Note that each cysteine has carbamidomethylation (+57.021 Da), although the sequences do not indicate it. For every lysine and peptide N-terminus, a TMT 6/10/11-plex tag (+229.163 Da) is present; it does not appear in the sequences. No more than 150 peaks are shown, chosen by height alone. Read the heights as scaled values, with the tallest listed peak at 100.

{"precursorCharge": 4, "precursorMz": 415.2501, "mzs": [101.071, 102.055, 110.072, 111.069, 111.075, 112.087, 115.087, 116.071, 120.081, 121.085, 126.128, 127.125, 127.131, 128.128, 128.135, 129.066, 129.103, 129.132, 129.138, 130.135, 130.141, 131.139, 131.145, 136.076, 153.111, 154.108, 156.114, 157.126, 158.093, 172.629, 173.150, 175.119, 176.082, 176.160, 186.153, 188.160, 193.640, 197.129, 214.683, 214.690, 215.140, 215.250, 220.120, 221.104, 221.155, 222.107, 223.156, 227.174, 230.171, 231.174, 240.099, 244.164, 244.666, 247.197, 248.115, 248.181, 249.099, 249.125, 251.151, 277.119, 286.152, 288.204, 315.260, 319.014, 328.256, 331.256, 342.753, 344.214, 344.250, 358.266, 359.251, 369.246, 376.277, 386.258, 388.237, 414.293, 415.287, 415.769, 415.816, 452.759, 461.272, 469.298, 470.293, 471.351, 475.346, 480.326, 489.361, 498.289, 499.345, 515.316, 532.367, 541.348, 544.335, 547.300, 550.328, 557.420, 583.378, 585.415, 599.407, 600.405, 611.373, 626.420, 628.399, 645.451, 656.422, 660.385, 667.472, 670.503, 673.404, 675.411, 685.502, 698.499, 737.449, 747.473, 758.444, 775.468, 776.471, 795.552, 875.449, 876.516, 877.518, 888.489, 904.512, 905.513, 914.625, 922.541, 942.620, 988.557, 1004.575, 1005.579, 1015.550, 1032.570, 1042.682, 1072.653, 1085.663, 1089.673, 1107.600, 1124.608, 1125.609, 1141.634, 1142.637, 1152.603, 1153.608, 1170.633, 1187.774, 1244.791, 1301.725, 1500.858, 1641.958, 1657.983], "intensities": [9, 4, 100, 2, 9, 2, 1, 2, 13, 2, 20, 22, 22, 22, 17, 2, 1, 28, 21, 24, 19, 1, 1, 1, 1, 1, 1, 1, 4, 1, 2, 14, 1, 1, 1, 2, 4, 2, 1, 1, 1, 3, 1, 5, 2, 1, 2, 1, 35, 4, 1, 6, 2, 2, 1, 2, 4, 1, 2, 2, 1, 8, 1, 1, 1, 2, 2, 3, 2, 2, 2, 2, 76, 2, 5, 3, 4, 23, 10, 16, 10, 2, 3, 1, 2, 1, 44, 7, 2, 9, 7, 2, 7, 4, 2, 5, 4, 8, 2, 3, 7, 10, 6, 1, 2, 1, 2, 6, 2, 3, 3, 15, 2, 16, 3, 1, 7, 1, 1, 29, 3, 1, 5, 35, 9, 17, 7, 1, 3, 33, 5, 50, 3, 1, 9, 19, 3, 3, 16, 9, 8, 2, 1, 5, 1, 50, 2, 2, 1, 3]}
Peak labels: y1 (376.28), y2 (489.36), y3 (626.42), b1++ (193.64), b2 (515.32), b3 (628.40), b4 (775.47), b4++ (388.24), b5 (904.51), b5++ (452.76), b6 (1032.57), y1-H2O (358.27), y1-NH3 (359.25), y2-H2O (471.35), y4-NH3 (737.45), b2-NH3 (498.29), b3-NH3 (611.37), b4-NH3 (758.44), b6-NH3 (1015.55), b7-NH3 (1152.60), a3 (600.41), a4 (747.47), a5 (876.52), a6 (1004.58), precursor (1657.98), int. HL-CO (223.16), int. FE-CO (249.13), int. HL (251.15), int. FE (277.12), Q immonium (101.07), E immonium (102.06), H immonium (110.07), R-NH3 immonium (112.09), F immonium (120.08), tag ion (230.17), tag reporter (126.13), tag reporter (127.13), tag reporter (127.13), tag reporter (128.13), tag reporter (128.14), tag reporter (129.13), tag reporter (129.14), tag reporter (130.14), tag reporter (130.14), tag reporter (131.14), tag reporter (131.15), H immonium M+1 (111.08), F immonium M+1 (121.09), tag ion M+1 (231.17), a5 M+1 (877.52), b7-NH3 M+1 (1153.61)
Top candidate: REIFEQHLK 99%
Mods: only the fixed ones
Chemical formula: C70[13C]8H126N18[15N]2O19
Theoretical neutral mass: 1656.9717 Da
Precursor mass error: -0.3 ppm
Bond coverage: 8 of 8
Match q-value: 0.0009
Source protein: Mitochondrial inner membrane m-AAA protease component paraplegin (SPG7, Q9UQ90)
Residues the ladder does not order: none

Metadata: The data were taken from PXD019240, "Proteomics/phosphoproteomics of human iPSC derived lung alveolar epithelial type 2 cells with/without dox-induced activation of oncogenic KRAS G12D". This sample is of Homo sapiens origin. Recorded for this sample: strain: iPSC line with NKX2-1 GFP and SFTPC tdTomato reporters; material: iPSC-derived alveolar epithelial type 2 cells; genotype: doxycycline-inducible KRAS G12D in AAVS1; extract: whole proteome; tmt mix: doxycycline vs vehicle. Protein digestion was performed with trypsin. Instrument | Q Exactive HF-X. Multiply charged fragments may be listed at their singly charged m/z, since the data were charge-deconvoluted.